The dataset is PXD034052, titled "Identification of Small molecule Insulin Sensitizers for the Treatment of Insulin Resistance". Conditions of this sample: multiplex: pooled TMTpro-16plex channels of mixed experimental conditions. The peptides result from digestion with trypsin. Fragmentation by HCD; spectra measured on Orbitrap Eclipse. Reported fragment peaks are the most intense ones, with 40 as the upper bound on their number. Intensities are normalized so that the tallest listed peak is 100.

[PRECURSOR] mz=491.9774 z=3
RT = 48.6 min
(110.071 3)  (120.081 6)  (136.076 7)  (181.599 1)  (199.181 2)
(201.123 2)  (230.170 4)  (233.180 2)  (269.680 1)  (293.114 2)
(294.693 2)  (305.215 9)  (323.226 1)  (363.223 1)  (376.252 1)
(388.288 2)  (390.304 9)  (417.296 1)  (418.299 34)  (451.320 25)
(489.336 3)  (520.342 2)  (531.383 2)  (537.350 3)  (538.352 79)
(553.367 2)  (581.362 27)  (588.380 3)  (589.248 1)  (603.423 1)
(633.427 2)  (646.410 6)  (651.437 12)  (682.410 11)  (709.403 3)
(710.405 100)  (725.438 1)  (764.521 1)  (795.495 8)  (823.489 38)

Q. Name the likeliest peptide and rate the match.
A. {"[TMTpro]-IYELISK[TMTpro]": "99%"}

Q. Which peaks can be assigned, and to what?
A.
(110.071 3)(none)  (120.081 6)(none)  (136.076 7)(Imm-Y)  (181.599 1)(none)  (199.181 2)(none)
(201.123 2)(int. IS)  (230.170 4)(none)  (233.180 2)(none)  (269.680 1)(y2++)  (293.114 2)(int. YE)
(294.693 2)(none)  (305.215 9)(cleaved tag)  (323.226 1)(none)  (363.223 1)(none)  (376.252 1)(none)
(388.288 2)(none)  (390.304 9)(a1)  (417.296 1)(none)  (418.299 34)(b1)  (451.320 25)(y1)
(489.336 3)(none)  (520.342 2)(y2-H2O)  (531.383 2)(none)  (537.350 3)(none)  (538.352 79)(y2)
(553.367 2)(a2)  (581.362 27)(b2)  (588.380 3)(none)  (589.248 1)(none)  (603.423 1)(none)
(633.427 2)(y3-H2O)  (646.410 6)(none)  (651.437 12)(y3)  (682.410 11)(a3)  (709.403 3)(none)
(710.405 100)(b3)  (725.438 1)(none)  (764.521 1)(y4)  (795.495 8)(a4)  (823.489 38)(b4)

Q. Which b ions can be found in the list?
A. b1, b2, b3 and b4.

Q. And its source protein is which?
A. DNA replication licensing factor MCM5 (Mcm5, P49718), residues 331 to 337.

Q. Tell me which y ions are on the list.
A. y1, y2, y3 and y4.

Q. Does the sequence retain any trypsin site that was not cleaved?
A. None were missed.